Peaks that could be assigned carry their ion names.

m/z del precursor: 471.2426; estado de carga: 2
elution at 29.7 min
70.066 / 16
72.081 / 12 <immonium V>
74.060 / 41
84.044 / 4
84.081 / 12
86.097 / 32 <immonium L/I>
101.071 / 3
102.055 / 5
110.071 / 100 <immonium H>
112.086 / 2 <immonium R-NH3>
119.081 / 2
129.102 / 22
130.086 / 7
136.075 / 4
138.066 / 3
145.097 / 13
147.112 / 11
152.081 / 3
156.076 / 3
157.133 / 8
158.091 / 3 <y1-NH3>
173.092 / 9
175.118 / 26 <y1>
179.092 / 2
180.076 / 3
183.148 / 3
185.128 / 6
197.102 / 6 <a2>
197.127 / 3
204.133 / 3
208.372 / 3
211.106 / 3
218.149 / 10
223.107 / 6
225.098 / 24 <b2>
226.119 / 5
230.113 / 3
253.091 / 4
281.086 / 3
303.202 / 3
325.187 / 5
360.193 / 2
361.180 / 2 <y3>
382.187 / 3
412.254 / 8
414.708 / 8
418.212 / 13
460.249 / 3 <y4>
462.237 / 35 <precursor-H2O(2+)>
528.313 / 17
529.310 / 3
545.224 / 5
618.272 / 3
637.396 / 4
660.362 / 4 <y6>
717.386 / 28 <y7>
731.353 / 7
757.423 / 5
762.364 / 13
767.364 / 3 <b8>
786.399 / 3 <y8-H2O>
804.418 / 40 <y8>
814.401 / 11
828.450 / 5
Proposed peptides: {"HSGSLVADR": "99%"}
PTMs: none | Formula: C38H64N14O14 | Precursor error: -2.1 ppm | Backbone bonds with an ion: 6 of 8 | Protein's organism: Amycolatopsis mediterranei | Order not fixed by the main ion series: S4-L5, A7-D8

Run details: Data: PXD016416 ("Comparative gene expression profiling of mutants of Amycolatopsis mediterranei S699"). The material is from Amycolatopsis mediterranei S699. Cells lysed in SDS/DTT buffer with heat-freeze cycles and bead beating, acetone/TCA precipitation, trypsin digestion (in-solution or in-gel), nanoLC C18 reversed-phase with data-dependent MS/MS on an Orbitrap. Recorded for this sample: material: cells. The peptides result from digestion with trypsin. Mass spectrometer used: Q Exactive.